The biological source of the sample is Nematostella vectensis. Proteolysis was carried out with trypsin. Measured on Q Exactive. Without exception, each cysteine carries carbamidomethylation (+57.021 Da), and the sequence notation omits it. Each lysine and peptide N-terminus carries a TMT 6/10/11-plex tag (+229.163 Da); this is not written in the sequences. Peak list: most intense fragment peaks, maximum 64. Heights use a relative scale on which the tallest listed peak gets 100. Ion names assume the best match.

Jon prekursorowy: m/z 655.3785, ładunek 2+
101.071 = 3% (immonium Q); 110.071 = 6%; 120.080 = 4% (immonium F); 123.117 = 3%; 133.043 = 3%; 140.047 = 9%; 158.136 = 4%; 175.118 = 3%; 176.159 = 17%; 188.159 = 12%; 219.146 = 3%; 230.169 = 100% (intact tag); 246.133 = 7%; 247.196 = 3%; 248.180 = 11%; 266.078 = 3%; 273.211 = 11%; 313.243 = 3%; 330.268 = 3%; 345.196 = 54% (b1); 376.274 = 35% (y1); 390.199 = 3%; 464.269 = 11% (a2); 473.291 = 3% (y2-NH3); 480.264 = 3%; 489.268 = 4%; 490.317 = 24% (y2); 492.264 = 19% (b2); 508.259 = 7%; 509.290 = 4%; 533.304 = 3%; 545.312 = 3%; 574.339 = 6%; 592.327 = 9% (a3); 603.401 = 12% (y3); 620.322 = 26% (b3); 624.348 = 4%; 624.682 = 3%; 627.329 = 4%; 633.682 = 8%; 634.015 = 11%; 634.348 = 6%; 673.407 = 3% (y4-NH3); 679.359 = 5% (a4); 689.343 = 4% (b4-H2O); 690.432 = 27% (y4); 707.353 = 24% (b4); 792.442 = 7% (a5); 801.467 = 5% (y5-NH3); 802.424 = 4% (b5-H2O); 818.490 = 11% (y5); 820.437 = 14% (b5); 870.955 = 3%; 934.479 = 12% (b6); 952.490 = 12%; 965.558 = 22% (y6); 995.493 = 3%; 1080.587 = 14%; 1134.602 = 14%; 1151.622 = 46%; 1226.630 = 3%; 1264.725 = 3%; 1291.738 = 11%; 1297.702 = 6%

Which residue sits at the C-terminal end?
The residue is lysine (K).

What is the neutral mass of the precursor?
1308.742 Da [(m/z − 1.00728) × 2].

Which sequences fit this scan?
DFQSLNK
ID confidence: 99%